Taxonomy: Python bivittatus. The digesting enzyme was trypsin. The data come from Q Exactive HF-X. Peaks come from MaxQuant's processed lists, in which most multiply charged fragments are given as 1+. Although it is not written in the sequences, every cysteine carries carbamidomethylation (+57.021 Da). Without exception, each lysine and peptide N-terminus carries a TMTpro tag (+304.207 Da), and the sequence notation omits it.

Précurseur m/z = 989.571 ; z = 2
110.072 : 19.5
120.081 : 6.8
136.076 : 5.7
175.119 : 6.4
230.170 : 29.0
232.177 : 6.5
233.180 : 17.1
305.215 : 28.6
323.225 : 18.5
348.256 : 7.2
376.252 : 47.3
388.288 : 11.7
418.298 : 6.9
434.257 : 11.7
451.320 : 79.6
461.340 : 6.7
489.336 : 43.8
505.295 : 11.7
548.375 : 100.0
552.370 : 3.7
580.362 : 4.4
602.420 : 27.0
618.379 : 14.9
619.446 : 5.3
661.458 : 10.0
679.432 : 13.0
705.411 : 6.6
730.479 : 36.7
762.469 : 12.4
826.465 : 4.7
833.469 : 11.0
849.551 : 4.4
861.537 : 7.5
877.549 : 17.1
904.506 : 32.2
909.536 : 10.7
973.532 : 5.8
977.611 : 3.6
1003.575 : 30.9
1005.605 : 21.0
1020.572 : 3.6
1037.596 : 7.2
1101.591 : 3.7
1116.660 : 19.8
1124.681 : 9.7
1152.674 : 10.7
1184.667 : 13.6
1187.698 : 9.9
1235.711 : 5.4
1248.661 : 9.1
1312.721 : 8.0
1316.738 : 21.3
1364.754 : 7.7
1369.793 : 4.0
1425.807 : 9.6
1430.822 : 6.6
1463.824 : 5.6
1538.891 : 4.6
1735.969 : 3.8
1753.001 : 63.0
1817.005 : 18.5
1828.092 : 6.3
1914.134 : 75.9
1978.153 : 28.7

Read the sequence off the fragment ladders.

Precursor m/z 989.571 at 2+ works out to 1977.127 Da neutral mass.

Starting from water plus a proton (19.018), the y series reads from the C-terminus:
y1 451.320: +432.302 = K(+304.21)
y3 679.432: +228.112 = possibly D + L/I, or E + V, or M + P (order not shown)
y4 826.465: +147.033 = M(+15.99)
y5 973.532: +147.067 = F
y6 1101.591: +128.059 = Q
y7 1248.661: +147.070 = F
Interval from the last y ion to the full peptide (MH+): 729.47 = unidentified residues

b series | from N-terminus | start H+ (1.007):
b1 376.252: +375.245 = A with the terminal +304.21
b2 489.336: +113.084 = L/I
b3 602.420: +113.084 = L/I
b4 730.479: +128.059 = Q
b5 877.549: +147.070 = F
b6 1005.605: +128.056 = Q
b7 1152.674: +147.069 = F

So far the sequence reads ALLQFQFM[+15.9949]<gap 228.112>K, with masses in place of the unread parts. Each L may be isoleucine.

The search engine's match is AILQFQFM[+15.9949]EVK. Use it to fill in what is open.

228.112 Da is EV, whose residues add up to 228.111.
Total: 1977.125 Da calculated, 1977.127 Da from the precursor.

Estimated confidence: near certain
Assignments:
451.320,y_1
679.432,y_3
826.465,y_4
973.532,y_5
1101.591,y_6
1248.661,y_7
376.252,b_1
489.336,b_2
602.420,b_3
730.479,b_4
877.549,b_5
1005.605,b_6
1152.674,b_7
762.469,y_4-CH4SO
909.536,y_5-CH4SO
1037.596,y_6-CH4SO
1184.667,y_7-CH4SO
1312.721,y_8-CH4SO
1425.807,y_9-CH4SO
1538.891,y_10-CH4SO
1235.711,b_8-CH4SO
1364.754,b_9-CH4SO
1463.824,b_10-CH4SO
348.256,a_1
461.340,a_2
849.551,a_5
977.611,a_6
1124.681,a_7
120.081,imm F
305.215,whole tag